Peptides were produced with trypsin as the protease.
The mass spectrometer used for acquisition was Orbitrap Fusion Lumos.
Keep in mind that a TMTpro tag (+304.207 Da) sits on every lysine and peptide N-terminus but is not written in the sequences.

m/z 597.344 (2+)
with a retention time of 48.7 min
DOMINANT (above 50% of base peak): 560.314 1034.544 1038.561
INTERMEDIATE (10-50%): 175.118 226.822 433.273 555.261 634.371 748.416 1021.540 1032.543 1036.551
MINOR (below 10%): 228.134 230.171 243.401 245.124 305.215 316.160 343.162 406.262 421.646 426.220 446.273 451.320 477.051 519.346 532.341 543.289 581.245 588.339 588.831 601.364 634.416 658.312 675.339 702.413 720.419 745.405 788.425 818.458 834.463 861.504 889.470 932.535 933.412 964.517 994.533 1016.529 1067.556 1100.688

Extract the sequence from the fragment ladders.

Precursor neutral mass is 1192.673 Da (m/z 597.344, charge state 2+).

Starting from water plus a proton (19.018), the y series reads from the C-terminus:
y1 175.118: +156.100 = R
y 446.273: +271.155 = a gap, left open
y 560.314: +114.041 = N
y 675.339: +115.025 = D
y 788.425: +113.086 = L/I
Subtracting the last y ion from MH+: 405.26 = T with the terminal +304.21

We read the b series from the N-terminus, starting from a proton (1.007):
b1 406.262: +405.255 = T with the terminal +304.21
b2 519.346: +113.084 = L/I
b3 634.371: +115.025 = D
b4 748.416: +114.045 = N
b5 861.504: +113.088 = L/I
b6 932.535: +71.031 = A
How far from the last b ion to MH+ minus water? 243.14 = maybe R + S; order not shown

Given the precursor mass, the b ion at 932.535 and the y ion at 175.118 break bonds that are 87.04 apart: S

Record: peptide TLDNLASR, matched; mass 1192.674 Da, calculated. The ladders do not distinguish L from I.

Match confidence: confident
Explained peaks: [(175.118, "y1"), (245.124, "y2-NH3"), (305.215, "cleaved tag"), (316.160, "y3-NH3"), (343.162, "internal LDN"), (406.262, "b1"), (446.273, "y4"), (519.346, "b2"), (543.289, "y5-NH3"), (560.314, "y5"), (588.339, "precursor-H2O^2+"), (588.831, "precursor-NH3^2+"), (634.371, "b3"), (658.312, "y6-NH3"), (675.339, "y6"), (720.419, "a4"), (748.416, "b4"), (788.425, "y7"), (861.504, "b5"), (932.535, "b6")]